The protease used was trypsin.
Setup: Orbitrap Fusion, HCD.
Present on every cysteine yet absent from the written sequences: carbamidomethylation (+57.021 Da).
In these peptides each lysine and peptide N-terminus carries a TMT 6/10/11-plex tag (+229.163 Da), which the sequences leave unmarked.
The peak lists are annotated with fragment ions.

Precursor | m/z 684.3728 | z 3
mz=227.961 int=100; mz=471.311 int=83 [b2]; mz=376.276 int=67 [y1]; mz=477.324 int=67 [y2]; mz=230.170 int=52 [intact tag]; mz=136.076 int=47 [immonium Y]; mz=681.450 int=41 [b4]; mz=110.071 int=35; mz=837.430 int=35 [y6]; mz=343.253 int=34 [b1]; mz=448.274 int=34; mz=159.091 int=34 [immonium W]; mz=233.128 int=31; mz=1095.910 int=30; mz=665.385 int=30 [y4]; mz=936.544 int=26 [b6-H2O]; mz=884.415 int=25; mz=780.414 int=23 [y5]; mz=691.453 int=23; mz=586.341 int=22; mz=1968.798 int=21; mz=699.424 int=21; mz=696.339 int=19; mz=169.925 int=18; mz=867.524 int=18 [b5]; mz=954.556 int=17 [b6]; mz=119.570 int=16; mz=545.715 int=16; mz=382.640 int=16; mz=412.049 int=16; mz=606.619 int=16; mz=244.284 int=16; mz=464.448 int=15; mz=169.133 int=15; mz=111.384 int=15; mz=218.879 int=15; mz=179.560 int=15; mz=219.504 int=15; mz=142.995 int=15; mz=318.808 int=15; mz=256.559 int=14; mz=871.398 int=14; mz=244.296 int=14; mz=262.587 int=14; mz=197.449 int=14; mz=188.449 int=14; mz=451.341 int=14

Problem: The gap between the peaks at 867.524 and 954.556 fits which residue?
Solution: Difference 87.032, in line with serine (S) (residue mass 87.032).

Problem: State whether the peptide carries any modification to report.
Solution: None to report.

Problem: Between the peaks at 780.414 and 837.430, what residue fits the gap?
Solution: Observed difference: 57.016. Matching residue: glycine (G). Residue mass: 57.021.

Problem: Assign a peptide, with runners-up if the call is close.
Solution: IQPLWSPYGDGMTK - 99%

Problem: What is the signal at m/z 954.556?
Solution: The annotation at m/z 954.556 is b6, which stands for the first 6 residues (IQPLWS), charge 1+.